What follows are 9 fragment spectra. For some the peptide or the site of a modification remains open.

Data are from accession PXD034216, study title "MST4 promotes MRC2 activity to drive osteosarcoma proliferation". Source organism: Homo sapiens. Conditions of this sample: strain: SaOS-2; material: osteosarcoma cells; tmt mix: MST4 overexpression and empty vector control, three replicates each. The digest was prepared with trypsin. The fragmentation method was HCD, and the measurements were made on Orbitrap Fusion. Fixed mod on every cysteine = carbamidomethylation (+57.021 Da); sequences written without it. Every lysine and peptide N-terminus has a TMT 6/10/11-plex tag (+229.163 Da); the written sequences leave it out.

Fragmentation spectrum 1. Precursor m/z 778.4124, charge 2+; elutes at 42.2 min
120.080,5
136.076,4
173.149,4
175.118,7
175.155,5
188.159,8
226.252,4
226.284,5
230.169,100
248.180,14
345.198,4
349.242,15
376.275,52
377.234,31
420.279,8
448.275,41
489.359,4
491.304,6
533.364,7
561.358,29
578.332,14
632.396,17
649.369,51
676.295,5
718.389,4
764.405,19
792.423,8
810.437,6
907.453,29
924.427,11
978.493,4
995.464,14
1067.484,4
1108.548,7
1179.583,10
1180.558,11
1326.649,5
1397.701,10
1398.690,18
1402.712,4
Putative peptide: none found

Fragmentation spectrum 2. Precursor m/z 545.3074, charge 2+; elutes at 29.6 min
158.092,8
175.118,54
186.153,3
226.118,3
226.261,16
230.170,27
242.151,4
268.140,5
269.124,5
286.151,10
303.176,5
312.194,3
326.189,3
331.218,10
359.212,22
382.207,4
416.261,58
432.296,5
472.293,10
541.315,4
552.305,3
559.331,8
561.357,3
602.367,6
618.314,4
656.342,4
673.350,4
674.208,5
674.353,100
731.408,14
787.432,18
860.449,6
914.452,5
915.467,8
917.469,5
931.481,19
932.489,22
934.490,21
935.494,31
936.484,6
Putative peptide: ELSDLQR (70%) or EISDIQR (15%)
The I/L forms fit the peaks equally well.
Identified fragments, assuming the first:
175.118 → y1
303.176 → y2
416.261 → y3
618.314 → y5
731.408 → y6
359.212 → b1
472.293 → b2
559.331 → b3
674.353 → b4
787.432 → b5
158.092 → y1-NH3
286.151 → y2-NH3
541.315 → b3-H2O
656.342 → b4-H2O
331.218 → a1
242.151 → LQ internal
230.170 → whole tag

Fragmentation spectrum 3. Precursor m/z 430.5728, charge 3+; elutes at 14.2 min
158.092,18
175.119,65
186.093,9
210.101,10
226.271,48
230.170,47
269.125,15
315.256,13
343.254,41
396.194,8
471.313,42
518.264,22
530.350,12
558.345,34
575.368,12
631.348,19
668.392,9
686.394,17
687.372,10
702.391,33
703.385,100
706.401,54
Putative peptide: not identified

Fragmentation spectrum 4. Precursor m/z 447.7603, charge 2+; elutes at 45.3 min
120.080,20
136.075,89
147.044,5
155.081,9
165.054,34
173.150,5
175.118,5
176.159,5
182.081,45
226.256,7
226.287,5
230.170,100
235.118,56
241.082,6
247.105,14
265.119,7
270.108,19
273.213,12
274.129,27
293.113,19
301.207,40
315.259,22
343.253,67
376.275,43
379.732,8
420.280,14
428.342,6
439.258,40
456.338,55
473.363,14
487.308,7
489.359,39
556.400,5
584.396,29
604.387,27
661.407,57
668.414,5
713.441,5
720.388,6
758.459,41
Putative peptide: unknown

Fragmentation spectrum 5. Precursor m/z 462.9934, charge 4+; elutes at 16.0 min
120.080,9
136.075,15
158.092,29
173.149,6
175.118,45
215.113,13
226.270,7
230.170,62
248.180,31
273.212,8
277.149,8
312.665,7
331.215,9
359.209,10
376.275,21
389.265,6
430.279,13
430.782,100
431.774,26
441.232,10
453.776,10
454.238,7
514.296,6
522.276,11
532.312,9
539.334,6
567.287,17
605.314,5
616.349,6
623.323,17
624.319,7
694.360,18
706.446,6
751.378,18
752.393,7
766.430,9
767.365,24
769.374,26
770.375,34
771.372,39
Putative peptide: not identified

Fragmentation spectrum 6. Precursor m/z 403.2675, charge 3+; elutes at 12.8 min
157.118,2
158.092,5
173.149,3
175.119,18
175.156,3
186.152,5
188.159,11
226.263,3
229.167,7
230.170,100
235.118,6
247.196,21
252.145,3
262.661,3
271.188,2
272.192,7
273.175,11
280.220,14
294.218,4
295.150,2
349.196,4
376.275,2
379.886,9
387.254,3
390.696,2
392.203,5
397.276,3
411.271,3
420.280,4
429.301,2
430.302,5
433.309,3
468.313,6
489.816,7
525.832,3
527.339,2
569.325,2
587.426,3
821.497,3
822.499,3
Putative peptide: not identified

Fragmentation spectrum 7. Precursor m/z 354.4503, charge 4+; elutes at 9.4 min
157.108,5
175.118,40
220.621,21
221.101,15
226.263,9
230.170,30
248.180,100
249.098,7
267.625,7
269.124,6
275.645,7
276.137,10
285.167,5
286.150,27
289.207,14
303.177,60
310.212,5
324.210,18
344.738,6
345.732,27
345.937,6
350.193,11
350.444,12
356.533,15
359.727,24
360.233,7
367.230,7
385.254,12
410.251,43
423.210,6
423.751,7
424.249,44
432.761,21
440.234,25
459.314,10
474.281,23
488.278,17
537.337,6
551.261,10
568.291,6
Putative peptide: QPAHLAQHQR (25%)
Identified fragments:
175.118 → y1
303.177 → y2
440.234 → y3
220.621 → y3^2+
568.291 → y4
424.249 → b6^2+
488.278 → b7^2+
157.108 → y1-H2O
285.167 → y2-H2O
286.150 → y2-NH3
423.210 → y3-NH3
551.261 → y4-NH3
276.137 → y4-NH3^2+
350.193 → parent-NH3^4+
230.170 → whole tag
350.444 → parent-NH3^4+ isotope

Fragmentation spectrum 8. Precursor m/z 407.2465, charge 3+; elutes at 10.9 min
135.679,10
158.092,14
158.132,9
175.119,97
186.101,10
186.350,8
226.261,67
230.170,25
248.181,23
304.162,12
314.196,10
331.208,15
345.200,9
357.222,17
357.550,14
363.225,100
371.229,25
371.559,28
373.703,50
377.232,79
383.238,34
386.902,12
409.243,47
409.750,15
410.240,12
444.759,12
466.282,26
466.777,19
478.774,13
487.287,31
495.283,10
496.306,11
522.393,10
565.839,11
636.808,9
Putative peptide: no reliable match

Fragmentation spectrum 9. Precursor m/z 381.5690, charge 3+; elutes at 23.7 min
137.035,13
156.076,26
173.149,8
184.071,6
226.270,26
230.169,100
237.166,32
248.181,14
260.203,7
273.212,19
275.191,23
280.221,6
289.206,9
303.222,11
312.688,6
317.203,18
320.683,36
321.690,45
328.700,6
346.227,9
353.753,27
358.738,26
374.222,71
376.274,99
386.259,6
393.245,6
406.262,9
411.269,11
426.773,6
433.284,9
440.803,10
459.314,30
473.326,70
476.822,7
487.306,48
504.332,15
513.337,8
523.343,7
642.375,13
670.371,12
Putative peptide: QAGPSPK (30%)
Identified fragments:
376.274 → y1
473.326 → y2
237.166 → y2^2+
670.371 → b5
642.375 → a5
230.169 → whole tag